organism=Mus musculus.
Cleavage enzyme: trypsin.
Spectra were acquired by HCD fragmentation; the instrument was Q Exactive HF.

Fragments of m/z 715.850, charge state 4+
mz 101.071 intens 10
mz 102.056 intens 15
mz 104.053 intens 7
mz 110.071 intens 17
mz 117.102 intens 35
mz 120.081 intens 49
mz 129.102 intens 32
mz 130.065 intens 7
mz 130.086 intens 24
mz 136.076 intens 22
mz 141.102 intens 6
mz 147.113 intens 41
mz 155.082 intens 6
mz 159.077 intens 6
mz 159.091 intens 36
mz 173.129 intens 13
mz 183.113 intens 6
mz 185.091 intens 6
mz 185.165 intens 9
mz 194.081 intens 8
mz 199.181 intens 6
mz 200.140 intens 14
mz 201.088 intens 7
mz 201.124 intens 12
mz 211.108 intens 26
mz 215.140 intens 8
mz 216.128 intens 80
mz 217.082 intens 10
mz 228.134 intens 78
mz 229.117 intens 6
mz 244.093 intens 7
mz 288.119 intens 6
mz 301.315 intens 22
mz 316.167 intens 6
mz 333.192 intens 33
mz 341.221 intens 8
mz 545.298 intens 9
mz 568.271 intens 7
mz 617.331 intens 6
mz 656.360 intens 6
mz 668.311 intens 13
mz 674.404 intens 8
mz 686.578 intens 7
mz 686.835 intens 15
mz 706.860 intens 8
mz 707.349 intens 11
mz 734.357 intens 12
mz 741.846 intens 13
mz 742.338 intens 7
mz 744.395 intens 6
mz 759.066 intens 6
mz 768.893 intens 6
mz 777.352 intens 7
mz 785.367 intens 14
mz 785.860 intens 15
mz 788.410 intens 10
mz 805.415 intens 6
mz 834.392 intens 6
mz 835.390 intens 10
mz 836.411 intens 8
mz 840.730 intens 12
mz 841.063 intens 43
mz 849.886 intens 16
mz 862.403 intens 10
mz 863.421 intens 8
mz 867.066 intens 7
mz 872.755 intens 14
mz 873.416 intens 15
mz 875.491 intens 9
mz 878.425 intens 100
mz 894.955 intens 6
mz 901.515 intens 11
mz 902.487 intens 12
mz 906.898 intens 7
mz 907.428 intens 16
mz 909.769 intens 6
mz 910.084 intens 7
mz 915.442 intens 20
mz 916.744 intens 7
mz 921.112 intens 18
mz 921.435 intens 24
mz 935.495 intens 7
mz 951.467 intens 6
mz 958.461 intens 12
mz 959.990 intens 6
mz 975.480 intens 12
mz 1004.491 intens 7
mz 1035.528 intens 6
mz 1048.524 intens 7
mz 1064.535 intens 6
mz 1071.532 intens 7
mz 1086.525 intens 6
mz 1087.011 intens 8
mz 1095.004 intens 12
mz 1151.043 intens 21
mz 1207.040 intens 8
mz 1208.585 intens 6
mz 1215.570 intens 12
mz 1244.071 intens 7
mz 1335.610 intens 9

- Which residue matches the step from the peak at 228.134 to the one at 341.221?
  For a gap of 113.087, the match is leucine or isoleucine (L/I), with residue mass 113.084.

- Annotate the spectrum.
  - immonium Q, 101.071
- immonium E, 102.056
- immonium M, 104.053
- immonium F, 120.081
- y1-H2O, 129.102
- y1-NH3, 130.086
- immonium Y, 136.076
- y1, 147.113
- internal GT, 159.077
- immonium W, 159.091
- a2, 200.140
- internal AE, 201.088
- b2-NH3, 211.108
- internal ES, 217.082
- b2, 228.134
- internal NE, 244.093
- y2-NH3, 316.167
- y2, 333.192
- b3, 341.221
- y9 2+, 568.271
- y11 2+, 668.311
- y6, 734.357
- y12 2+, 741.846
- y13 2+, 785.367
- y20 3+, 840.730
- y14 2+, 849.886
- y7-NH3, 873.416
- y21 3+, 878.425
- b7, 901.515
- y15 2+, 906.898
- y22 3+, 921.112
- y8, 1004.491
- y11, 1335.610

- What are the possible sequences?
  VQLYRIQFNESFAEMNRGTNEWK
Match confidence: 99%

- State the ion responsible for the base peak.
  The annotation at m/z 878.425 is y21 3+, which stands for the last 21 residues (LYRIQFNESFAEMNRGTNEWK), charge 3+.

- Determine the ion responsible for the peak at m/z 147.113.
  Peak at m/z 147.113, assigned y1: the last residue (K), charge 1+.

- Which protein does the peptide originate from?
  Cytochrome c oxidase subunit 4 isoform 1, mitochondrial (Cox4i1, P19783), residues 79 to 101.